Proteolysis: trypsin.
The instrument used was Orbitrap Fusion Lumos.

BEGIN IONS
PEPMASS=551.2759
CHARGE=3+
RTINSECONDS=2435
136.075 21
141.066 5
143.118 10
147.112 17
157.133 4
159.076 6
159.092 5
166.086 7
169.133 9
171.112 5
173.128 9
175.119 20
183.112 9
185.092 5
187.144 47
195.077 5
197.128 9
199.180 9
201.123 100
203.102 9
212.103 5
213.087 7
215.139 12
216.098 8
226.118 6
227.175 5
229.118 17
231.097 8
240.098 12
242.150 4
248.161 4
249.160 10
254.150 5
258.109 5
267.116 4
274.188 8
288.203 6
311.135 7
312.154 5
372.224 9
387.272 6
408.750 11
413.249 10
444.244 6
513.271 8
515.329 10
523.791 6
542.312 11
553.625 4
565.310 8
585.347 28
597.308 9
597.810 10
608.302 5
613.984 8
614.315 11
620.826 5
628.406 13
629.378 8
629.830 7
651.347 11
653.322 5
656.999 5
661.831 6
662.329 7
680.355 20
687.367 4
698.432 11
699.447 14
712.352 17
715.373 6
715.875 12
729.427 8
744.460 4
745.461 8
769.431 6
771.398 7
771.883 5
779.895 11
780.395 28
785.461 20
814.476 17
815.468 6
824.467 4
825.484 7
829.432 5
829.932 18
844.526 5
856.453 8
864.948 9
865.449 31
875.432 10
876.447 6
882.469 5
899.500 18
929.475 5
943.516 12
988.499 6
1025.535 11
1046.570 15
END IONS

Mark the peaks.
y1: 147.112
y3: 372.224
y5: 585.347
y6: 698.432
y7: 785.461
y8: 899.500
y9: 1046.570
y9++: 523.791
y10++: 597.308
y11++: 661.831
y12++: 712.352
b2: 229.118
y8-NH3: 882.469
y10-CH4SO++: 565.310
y11-CH4SO++: 629.830
y11-NH3++: 653.322
y12-CH4SO++: 680.355
b3-H2O: 312.154
a2: 201.123
y10++ M+1: 597.810
y11++ M+1: 662.329

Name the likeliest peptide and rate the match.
{"DLTEM(+15.99)FNSLGRPQK": 0.99}

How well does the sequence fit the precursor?
The m/z should be 551.2751 in theory, so the error is +1.4 ppm.

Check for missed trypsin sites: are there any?
No site was missed.

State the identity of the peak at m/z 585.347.
Assignment for m/z 585.347: y5, i.e. the last 5 residues (GRPQK), charge 1+.